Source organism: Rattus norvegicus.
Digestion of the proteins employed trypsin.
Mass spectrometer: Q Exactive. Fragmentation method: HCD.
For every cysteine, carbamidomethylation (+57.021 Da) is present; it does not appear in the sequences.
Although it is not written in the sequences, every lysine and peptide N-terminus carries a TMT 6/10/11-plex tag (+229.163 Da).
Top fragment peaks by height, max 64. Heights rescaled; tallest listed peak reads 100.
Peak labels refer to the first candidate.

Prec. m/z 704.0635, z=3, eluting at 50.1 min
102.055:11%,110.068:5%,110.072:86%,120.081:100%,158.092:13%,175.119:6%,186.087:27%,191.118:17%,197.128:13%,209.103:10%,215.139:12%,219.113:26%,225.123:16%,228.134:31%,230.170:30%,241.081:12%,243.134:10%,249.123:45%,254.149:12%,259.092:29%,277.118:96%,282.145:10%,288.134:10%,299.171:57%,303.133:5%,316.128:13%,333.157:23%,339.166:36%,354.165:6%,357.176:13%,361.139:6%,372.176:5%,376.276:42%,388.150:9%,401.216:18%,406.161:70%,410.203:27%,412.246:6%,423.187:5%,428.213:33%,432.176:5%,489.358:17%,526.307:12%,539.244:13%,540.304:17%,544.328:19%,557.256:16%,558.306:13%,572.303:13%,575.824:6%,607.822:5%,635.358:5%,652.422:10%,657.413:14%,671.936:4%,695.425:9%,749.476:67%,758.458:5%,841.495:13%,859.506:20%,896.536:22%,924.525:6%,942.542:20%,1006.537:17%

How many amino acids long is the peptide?
It has 14 residues.

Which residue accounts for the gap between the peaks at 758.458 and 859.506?
Gap 101.048: threonine (T), residue mass 101.048.

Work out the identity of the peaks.
376.276 [y1 +K] | 489.358 [y2 +I] | 652.422 [y3 +Y] | 749.476 [y4 +P] | 896.536 [y5 +F] | 544.328 [b3 +NTV] | 657.413 [b4 +L] | 758.458 [b5 +T] | 859.506 [b6 +T] | 1006.537 [b7 +M[+15.9949]] | 572.303 [b8^2 +H] | 607.822 [b9^2 +A] | 841.495 [b6-H2O] | 942.542 [b7-CH4SO] | 110.072 [imm H] | 120.081 [imm F] | 230.170 [intact tag]

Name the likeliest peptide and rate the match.
NTVLTTM[+15.9949]HAFPYIK, 0.99

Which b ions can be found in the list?
b3, b4, b5, b6, b7, b8 and b9.

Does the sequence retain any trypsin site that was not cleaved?
No missed sites.

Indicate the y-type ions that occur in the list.
y1, y2, y3, y4 and y5.